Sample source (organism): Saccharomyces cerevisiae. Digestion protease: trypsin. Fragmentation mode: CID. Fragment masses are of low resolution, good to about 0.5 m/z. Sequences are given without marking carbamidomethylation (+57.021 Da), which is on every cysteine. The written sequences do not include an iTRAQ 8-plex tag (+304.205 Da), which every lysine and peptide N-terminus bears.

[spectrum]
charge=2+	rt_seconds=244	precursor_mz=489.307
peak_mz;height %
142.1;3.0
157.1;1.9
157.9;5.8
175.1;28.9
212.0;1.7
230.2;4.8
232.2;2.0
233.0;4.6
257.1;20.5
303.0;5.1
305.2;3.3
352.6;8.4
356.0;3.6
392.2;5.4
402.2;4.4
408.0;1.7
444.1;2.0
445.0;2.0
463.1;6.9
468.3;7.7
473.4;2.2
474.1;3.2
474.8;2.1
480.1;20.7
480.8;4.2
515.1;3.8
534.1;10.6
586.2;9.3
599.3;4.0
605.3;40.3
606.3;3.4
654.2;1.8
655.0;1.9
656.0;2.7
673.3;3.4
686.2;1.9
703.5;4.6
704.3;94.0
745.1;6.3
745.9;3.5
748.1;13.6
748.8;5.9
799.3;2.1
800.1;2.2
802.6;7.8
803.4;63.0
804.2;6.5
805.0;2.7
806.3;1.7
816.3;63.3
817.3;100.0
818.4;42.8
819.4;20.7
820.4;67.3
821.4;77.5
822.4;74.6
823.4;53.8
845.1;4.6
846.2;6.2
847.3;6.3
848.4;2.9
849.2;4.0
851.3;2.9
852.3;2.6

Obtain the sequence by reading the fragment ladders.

Neutral mass 976.599 Da (precursor m/z 489.307, 2+).

y series, read from the C-terminus, beginning at water plus a proton (19.018):
y1 175.1: +156.1 = R
y 444.1: +269.0 = a mass that would fit L/I + R
y 515.1: +71.0 = A
y 586.2: +71.1 = A
From the end of the y ladder to the whole peptide (MH+): 391.4 = S with the terminal +304.21

b series, read from the N-terminus, beginning at a proton (1.007):
b1 392.2: +391.2 = S with the terminal +304.21
b2 463.1: +70.9 = A
b3 534.1: +71.0 = A
b4 605.3: +71.2 = A
b5 704.3: +99.0 = V
b6 803.4: +99.1 = V
Whole peptide (MH+, less water) minus the last b ion: 156.2 = R

The peptide comes out as SAAAVVR, calculated mass 976.597 Da.

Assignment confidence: 99%
Peak assignments:
157.9 y1-NH3
175.1 y1
257.1 y2-NH3
392.2 b1
444.1 y4
463.1 b2
480.1 precursor-H2O++
515.1 y5
534.1 b3
586.2 y6
605.3 b4
606.3 b4 iso1
704.3 b5
803.4 b6
804.2 b6 iso1